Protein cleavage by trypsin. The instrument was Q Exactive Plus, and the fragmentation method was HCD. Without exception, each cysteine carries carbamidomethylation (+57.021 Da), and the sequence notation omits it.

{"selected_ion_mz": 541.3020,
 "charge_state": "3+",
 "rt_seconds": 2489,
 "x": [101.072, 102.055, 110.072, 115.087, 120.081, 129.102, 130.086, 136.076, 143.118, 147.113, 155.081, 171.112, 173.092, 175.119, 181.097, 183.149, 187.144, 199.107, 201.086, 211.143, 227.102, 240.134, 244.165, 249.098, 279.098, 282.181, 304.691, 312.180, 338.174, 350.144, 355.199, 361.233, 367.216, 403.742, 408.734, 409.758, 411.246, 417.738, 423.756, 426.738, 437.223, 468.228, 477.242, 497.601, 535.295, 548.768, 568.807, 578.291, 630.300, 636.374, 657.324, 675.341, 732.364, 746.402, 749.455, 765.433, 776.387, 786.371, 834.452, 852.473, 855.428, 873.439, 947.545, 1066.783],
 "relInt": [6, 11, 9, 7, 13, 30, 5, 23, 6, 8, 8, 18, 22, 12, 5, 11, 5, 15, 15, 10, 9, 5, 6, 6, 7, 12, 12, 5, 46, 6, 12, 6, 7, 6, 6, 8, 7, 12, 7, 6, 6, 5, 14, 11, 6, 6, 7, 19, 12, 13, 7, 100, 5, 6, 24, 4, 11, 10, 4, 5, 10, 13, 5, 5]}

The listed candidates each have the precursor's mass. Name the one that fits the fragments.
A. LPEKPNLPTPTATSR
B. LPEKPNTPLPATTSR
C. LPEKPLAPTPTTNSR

Answer: C

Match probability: 99%
Ion assignments:
- y1+, 175.12
- y4+, 477.24
- y5+, 578.29
- y6+, 675.34
- y6++, 338.17
- y7+, 776.39
- y8+, 873.44
- y8++, 437.22
- b2+, 211.14
- b7+, 749.46
- b8++, 423.76
- b9+, 947.55
- y6-H2O+, 657.32
- y8-H2O+, 855.43
- y11-H2O++, 568.81
- a2+, 183.15
- precursor-H2O+++, 535.30
- internal-PT-CO, 171.11
- internal-PT-H2O, 181.10
- internal-PT, 199.11
- internal-PE, 227.10
- internal-PLA, 282.18
- internal-PEK, 355.20
- internal-PEKPLA, 636.37
- E immonium, 102.06